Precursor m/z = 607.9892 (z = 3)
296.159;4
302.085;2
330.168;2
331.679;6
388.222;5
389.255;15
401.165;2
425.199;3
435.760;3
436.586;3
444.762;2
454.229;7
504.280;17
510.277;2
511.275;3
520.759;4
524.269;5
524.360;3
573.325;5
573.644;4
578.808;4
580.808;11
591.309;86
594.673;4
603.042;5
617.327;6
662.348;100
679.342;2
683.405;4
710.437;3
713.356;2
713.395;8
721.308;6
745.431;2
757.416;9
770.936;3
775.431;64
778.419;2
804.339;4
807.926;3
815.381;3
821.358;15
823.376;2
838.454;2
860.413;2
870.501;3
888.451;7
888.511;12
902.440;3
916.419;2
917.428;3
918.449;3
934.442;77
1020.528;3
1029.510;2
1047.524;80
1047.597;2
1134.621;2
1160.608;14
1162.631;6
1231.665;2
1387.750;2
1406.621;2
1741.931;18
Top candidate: C(cam)AALNGALYLIGDNTKK (60%); another sequence or form (40%)
Peak annotations:
| m/z | ion |
|---|---|
| 331.68 | y6++ |
| 388.22 | y7++ |
| 435.76 | y8-H2O++ |
| 444.76 | y8++ |
| 662.35 | y6 |
| 757.42 | y7-H2O |
| 775.43 | y7 |
| 870.50 | y8-H2O |
| 888.51 | y8 |
| 916.42 | b9-H2O |
| 917.43 | b9-NH3 |
| 934.44 | b9 |
| 1029.51 | b10-H2O |
| 1047.52 | b10 |
| 1160.61 | b11 |

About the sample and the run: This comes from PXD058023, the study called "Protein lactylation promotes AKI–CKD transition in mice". Sample from Mus musculus. Sample conditions: material: kidney. Proteins were subjected to digestion with trypsin. Acquisition instrument: timsTOF Pro. The peak lists were processed by MaxQuant, which moves fragments of known charge to their 1+ m/z.